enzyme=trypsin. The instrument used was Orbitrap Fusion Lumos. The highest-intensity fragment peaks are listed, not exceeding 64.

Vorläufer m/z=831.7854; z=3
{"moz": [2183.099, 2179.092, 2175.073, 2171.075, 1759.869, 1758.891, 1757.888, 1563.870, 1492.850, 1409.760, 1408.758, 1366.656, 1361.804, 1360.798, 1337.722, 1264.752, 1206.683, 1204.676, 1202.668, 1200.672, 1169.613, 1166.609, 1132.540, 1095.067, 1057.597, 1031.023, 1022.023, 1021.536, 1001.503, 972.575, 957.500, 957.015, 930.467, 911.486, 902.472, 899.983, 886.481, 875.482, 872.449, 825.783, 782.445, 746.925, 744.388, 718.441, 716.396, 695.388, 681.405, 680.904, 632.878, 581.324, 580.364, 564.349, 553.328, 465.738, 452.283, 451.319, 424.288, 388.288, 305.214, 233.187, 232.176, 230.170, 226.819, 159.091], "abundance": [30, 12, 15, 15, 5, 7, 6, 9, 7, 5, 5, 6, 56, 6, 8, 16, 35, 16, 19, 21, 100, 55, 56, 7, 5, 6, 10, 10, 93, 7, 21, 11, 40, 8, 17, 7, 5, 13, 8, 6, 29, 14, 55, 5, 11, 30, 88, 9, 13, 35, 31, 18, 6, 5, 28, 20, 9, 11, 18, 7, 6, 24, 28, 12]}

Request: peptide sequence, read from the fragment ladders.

Precursor (3+) at m/z 831.7854: neutral mass 2492.334 Da.

y series, reading in from the C-terminus, initial value water plus a proton (19.018):
y1 451.319: +432.301 = K(+304.21)
y2 580.364: +129.045 = E
y3 695.388: +115.024 = D
y5 1264.752: +569.364 = possibly H + K(+304.21)
y6 1361.804: +97.052 = P
y7 1492.850: +131.046 = M
y8 1563.870: +71.020 = A
From the last y ion to the whole peptide (MH+): 929.47 = an unassigned stretch

b series read N-terminus first; origin at a proton (1.007):
b1 452.283: +451.276 = F with the terminal +304.21
b2 581.324: +129.041 = E
b3 744.388: +163.064 = Y
b4 930.467: +186.079 = W
b5 1001.503: +71.036 = A
b6 1132.540: +131.037 = M
b8 1366.656: +234.116 = possibly A + Y, or F + S, or H + P

b 1366.656 plus y 1264.752 differs from the neutral mass plus two protons by 137.06 = H
b 1366.656 plus y 695.388 differs from the neutral mass plus two protons by 432.30 = K(+304.21)

With a calculated mass of 2492.334 Da, [+304.2071]-FEYWAMPHK[+304.2071]DEK[+304.2071] is the matched peptide.

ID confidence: 99%
Ion assignments: 159.091 (Imm-W), 305.214 (intact tag), 424.288 (a1), 451.319 (y1), 452.283 (b1), 553.328 (a2), 564.349 (y4++), 580.364 (y2), 581.324 (b2), 632.878 (y5++), 681.405 (y6++), 695.388 (y3), 716.396 (a3), 744.388 (b3), 746.925 (y7++), 782.445 (y8++), 825.783 (precursor-H2O+++), 875.482 (y9++), 899.983 (b9++), 902.472 (a4), 911.486 (internal PHK[+304.2071]DE), 930.467 (b4), 957.015 (y10++), 957.500 (b10++), 1001.503 (b5), 1021.536 (y11++), 1022.023 (b11++), 1132.540 (b6), 1264.752 (y5), 1361.804 (y6), 1366.656 (b8), 1492.850 (y7), 1563.870 (y8)